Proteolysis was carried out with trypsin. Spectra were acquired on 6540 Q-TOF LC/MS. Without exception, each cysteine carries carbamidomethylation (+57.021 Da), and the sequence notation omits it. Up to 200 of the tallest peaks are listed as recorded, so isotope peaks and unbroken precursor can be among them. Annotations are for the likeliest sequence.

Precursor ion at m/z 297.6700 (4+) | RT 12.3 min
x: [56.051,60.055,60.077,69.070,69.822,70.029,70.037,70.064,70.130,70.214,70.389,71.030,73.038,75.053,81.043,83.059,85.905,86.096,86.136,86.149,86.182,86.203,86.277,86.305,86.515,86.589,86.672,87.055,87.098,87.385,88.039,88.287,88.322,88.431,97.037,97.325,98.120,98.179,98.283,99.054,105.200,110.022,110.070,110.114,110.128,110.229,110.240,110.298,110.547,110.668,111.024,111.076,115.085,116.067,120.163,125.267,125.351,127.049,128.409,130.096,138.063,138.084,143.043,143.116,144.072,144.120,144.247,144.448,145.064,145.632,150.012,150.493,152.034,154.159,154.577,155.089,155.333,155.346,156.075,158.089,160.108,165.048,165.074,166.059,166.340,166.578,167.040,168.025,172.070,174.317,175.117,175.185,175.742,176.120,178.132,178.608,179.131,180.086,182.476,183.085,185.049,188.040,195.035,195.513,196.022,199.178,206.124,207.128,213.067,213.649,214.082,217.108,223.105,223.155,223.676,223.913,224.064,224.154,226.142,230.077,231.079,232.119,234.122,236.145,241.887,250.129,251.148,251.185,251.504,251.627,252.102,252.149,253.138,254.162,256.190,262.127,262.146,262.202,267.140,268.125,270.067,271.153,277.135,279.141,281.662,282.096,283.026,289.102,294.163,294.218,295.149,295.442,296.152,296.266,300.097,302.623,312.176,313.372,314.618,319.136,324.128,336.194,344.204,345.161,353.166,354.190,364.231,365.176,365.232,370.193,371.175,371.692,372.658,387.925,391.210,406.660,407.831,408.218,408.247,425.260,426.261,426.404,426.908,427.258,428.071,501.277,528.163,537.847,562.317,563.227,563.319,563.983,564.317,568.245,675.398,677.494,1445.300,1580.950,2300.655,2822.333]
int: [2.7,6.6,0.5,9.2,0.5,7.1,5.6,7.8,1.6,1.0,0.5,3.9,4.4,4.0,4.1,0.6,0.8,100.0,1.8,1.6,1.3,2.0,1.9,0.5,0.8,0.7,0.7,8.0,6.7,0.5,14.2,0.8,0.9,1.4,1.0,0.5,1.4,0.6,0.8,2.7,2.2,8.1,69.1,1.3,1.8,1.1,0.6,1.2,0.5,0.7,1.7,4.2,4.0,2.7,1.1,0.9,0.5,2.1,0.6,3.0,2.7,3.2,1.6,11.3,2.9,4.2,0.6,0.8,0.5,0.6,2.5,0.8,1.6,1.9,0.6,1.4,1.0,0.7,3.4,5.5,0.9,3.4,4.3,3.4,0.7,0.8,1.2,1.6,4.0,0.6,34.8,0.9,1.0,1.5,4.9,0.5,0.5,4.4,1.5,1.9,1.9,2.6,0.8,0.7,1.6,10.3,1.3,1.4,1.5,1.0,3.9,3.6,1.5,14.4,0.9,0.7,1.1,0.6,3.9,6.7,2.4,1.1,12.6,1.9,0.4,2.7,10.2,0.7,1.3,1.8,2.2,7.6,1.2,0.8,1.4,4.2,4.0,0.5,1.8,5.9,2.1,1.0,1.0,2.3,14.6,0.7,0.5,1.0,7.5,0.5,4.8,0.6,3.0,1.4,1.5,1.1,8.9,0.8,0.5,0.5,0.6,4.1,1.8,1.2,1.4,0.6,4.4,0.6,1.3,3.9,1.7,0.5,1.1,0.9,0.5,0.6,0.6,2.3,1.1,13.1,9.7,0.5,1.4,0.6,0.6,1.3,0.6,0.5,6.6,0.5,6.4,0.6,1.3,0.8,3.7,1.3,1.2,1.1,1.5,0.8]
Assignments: 175.117: y_1+, 312.176: y_2+, 425.260: y_3+, 562.317: y_4+, 281.662: y_4++, 675.398: y_5+, 230.077: b_2+, 158.089: y_1-NH3+, 294.163: y_2-H2O+, 295.149: y_2-NH3+, 270.067: b_3-NH3+, 88.039: a_1+, 172.070: internal NG, 223.155: internal LH-CO, 251.148: internal LH, 364.231: internal LLH, 86.096: imm L/I, 87.055: imm N, 110.070: imm H, 176.120: y_1+ isotope, 231.079: b_2+ isotope, 365.232: internal LLH isotope
Interpretation: DNGLLLHIHR, probability 99%
Modified residues: none
Calculated monoisotopic mass: 1186.6571 Da
Mass error: -5.2 ppm
Intensity explained: 48%
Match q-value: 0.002
From protein: Ribulose bisphosphate carboxylase large chain (rbcL, A0A6H0EIT5)
Precursor neutral mass: 1186.651 Da